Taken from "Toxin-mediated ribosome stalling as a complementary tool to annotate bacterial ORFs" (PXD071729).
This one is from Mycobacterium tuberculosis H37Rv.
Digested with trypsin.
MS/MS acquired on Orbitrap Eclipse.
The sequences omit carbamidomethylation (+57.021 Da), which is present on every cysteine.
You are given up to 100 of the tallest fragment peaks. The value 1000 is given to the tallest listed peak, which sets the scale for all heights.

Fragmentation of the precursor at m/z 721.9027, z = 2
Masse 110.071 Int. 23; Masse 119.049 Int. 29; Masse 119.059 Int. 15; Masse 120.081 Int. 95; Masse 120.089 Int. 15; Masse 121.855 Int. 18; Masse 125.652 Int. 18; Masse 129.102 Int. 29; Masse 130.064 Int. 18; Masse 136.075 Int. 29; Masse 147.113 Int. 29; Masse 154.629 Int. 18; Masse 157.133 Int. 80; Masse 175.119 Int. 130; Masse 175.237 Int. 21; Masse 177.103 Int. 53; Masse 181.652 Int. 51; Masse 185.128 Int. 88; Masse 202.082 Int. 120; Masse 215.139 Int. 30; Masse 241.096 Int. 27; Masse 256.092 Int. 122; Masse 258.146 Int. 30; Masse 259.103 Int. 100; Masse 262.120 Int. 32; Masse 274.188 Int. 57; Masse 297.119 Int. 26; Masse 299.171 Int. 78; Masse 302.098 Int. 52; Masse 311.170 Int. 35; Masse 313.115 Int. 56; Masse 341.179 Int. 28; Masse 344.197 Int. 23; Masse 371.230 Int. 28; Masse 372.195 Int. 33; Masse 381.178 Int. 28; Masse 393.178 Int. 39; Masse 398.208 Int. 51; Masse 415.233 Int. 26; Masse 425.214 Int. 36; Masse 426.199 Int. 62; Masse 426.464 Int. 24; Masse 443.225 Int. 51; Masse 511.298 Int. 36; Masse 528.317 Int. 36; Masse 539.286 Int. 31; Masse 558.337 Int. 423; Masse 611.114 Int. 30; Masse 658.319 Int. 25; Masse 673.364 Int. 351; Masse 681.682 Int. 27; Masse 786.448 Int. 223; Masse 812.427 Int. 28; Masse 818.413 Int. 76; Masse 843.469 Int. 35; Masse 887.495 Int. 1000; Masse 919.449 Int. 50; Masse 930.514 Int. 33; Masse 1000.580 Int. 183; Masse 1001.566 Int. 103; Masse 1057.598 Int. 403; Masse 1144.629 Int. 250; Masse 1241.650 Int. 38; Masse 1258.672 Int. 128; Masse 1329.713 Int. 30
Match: LANSGITIDGNLVR - 0.99
Mods: none | Calculated monoisotopic mass: 1441.7889 Da | Precursor error: +1.4 ppm | Matched intensity: 72% | Bond coverage: 11 of 13 | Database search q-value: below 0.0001 | Protein's organism: Mycobacterium tuberculosis | Order taken from the database: G10-L12
Fragment ions: 887.495 (y8), 558.337 (y5), 1057.598 (y10), 673.364 (y6), 1144.629 (y11), 786.448 (y7), 1000.580 (y9), 175.119 (y1), 1258.672 (y12), 202.082 (internal-NS), 259.103 (internal-NSG), 185.128 (b2), 157.133 (a2), 299.171 (b3), 426.199 (b5-NH3), 274.188 (y2), 443.225 (b5), 1241.650 (y12-NH3), 425.214 (b5-H2O), 539.286 (b6-NH3), 1329.713 (y13), 215.139 (internal-IT), 258.146 (internal-SGI), 241.096 (internal-NSG-H2O), 415.233 (a5)